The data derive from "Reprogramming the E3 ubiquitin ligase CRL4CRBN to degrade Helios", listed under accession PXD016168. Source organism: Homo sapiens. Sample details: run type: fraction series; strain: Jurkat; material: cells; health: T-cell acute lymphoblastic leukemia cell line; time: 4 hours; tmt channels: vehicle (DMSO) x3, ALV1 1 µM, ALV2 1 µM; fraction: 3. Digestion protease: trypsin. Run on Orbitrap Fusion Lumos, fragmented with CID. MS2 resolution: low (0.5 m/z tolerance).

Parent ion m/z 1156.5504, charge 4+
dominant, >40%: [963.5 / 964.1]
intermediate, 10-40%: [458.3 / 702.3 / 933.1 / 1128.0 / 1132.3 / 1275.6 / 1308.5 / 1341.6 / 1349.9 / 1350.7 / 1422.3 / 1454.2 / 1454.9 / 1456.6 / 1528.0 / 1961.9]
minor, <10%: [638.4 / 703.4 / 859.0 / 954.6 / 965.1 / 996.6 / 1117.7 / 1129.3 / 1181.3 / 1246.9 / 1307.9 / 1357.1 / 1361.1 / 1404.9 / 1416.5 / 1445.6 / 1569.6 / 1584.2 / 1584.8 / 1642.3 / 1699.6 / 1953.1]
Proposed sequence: [TMT6plex]-QNEPGLQTEDVQK[TMT6plex]PPLQMDNSVFLDDDS[Phospho]NQPM[Oxidation]PVSR - moderate, 75%
Observed mass: 4622.172 Da
Fragment matches: b13++ 963.5 | y6 702.3 | y23++ 1349.9 | b23++ 1528.0 | b22++ 1454.2 | b30++ 1961.9 | y12 1456.6 | y4 458.3 | y11 or b10 1341.6 | b21++ 1404.9 | b24++ 1584.8 | b17++ 1181.3 | y13 1569.6 | b20++ 1361.1 | y14++ 859.0 | y6 iso1 703.4 | b7 996.6